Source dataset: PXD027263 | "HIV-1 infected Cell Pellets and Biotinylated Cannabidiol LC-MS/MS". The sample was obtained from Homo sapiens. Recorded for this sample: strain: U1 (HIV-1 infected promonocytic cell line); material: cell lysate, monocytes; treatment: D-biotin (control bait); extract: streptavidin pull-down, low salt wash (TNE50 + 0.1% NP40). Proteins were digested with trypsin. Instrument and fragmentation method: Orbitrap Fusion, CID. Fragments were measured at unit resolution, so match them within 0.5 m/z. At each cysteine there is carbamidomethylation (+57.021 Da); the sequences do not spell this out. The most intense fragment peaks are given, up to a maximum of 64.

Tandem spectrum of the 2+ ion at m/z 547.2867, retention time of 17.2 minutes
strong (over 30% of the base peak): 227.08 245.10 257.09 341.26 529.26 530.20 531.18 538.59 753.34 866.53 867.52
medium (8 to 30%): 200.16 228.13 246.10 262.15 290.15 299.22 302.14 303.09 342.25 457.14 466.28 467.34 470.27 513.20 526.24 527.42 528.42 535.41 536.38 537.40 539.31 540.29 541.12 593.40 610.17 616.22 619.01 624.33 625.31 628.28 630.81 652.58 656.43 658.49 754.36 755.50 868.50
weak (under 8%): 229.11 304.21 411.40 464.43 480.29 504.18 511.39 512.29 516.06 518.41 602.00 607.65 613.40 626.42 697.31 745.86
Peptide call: NLLESAGFSR (confidence 99%)
Theoretical neutral mass: 1092.5564 Da
Mass error: +2.3 ppm
Intensity explained: 40%
Protein match: Structural maintenance of chromosomes protein 3 (SMC3, Q9UQE7)
Residues: 123-132
Taxon: Homo sapiens
Observed mass: 1092.559 Da
Termini: one end was not made by the enzyme
Order not shown by the fragments: N1-L2, G7-F8, S9-R10
Peak annotations: 245.10 is y2-NH3; 866.53 is y8; 753.34 is y7; 538.59 is precursor-H2O++; 867.52 is y8 M+1; 341.26 is b3; 228.13 is b2; 754.36 is y7 M+1; 466.28 is y4; 624.33 is y6; 470.27 is b4; 200.16 is a2; 539.31 is b5-H2O; 262.15 is y2; 537.40 is y5; 628.28 is b6